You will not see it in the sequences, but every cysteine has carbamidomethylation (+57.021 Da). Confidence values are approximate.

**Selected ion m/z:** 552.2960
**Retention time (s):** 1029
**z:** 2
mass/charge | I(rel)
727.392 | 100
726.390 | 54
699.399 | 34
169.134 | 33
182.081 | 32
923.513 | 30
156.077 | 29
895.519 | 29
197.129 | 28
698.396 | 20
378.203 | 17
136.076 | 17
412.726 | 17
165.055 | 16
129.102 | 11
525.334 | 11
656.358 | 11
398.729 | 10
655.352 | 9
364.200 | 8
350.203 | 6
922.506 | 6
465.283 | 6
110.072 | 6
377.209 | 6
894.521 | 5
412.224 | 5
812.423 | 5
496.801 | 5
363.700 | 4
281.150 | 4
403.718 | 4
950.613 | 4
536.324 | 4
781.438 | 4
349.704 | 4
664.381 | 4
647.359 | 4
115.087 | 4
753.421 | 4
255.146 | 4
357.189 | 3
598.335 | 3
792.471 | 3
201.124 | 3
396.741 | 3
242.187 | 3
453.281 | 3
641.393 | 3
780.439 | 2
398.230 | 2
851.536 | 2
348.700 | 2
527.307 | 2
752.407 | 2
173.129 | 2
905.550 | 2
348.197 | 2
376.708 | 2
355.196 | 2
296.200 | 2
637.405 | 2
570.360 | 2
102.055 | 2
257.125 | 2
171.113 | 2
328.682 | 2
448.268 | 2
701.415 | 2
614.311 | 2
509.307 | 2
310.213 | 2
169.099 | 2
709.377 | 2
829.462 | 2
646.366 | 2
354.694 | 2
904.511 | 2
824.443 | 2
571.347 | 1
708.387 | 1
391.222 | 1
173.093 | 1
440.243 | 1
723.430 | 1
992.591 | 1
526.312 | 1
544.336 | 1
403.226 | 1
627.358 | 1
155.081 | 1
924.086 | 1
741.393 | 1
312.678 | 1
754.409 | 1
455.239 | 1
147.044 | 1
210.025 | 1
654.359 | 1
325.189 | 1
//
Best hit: AERIGAGAPVY
Probability: 99%
Other possibilities: none in contention
Modified residues: none; Formula: C49H78N14O15; Calculated monoisotopic mass: 1102.5771 Da; Precursor mass error: +0.3 ppm; Matched intensity: 27%; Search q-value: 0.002; Neutral mass: 1102.577 Da; Residues the ladder does not order: A1-R3, I4-A6
Assigned peaks:
m/z 102.06: imm E
m/z 136.08: imm Y
m/z 173.09: a2
m/z 182.08: y1
m/z 255.15: b5-H2O^2+
m/z 257.13: internal-GAGA
m/z 281.15: y2
m/z 325.19: internal-GAPV
m/z 354.69: b8-H2O^2+
m/z 357.19: b3
m/z 363.70: b8^2+
m/z 378.20: y3
m/z 412.22: b9^2+
m/z 598.34: b6
m/z 627.36: a7
m/z 655.35: b7
m/z 698.40: a8
m/z 708.39: b8-H2O
m/z 726.39: b8
m/z 894.52: a10
m/z 922.51: b10

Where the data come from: The sample was taken from Homo sapiens. Experimental condition: material: sperm; extract: acid-extracted protamines, gel bands of protamine 1 and 2. The digest was prepared with chymotrypsin. Spectra were acquired on Orbitrap Fusion Lumos.